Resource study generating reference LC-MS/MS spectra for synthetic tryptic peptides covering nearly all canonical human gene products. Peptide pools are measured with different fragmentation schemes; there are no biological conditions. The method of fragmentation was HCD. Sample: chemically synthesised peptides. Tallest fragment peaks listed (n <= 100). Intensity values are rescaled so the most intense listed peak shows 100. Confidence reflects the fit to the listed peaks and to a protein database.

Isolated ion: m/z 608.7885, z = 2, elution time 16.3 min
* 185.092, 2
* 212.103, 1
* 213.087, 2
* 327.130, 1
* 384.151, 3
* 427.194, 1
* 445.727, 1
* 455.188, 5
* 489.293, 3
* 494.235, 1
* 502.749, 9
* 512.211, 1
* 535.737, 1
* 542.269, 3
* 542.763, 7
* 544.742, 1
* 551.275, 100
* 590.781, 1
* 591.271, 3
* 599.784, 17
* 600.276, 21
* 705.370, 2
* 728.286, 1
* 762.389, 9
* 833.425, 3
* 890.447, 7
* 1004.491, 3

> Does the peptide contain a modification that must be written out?
No, nothing to report.

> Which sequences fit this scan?
DPNGAGSEWRK [very strong, 99%]

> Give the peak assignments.
m/z 185.092: a2
m/z 212.103: internal PN
m/z 213.087: b2
m/z 327.130: b3
m/z 384.151: b4
m/z 427.194: a5
m/z 445.727: y8^2
m/z 455.188: b5
m/z 489.293: y3
m/z 494.235: y9-NH3^2
m/z 502.749: y9^2
m/z 512.211: b6
m/z 535.737: b10^2
m/z 542.269: y10-H2O^2
m/z 542.763: y10-NH3^2
m/z 551.275: y10^2
m/z 599.784: p-H2O^2
m/z 600.276: p-NH3^2
m/z 705.370: y5
m/z 728.286: b8
m/z 762.389: y6
m/z 833.425: y7
m/z 890.447: y8
m/z 1004.491: y9

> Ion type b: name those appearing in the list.
b2, b3, b4, b5, b6, b8 and b10.

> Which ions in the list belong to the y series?
y3, y5, y6, y7, y8, y9 and y10.